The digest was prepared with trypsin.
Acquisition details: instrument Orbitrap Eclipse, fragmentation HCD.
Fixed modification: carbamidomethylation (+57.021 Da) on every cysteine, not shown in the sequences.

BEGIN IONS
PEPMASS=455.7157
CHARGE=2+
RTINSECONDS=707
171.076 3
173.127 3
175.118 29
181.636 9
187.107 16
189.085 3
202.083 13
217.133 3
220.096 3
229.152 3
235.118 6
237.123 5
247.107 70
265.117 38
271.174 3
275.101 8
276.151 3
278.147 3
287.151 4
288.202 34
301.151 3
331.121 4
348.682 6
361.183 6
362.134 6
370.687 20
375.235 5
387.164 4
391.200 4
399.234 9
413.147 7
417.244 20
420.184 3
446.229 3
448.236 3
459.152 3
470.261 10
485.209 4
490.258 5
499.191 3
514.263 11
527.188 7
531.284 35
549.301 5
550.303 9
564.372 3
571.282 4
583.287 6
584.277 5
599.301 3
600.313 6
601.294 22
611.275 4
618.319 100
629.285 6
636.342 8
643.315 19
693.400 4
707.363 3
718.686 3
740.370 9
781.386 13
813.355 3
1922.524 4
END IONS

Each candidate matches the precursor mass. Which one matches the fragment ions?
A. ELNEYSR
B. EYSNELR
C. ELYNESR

Candidate B, EYSNELR.

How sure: confident
Fragment matches:
175.118	y1
202.083	SN internal
265.117	a2
271.174	y2-NH3
275.101	b2-H2O
288.202	y2
301.151	y5-NH3++
331.121	SNE internal
362.134	b3-H2O
391.200	y6++
399.234	y3-H2O
417.244	y3
514.263	y4-NH3
531.284	y4
600.313	y5-H2O
601.294	y5-NH3
618.319	y5
781.386	y6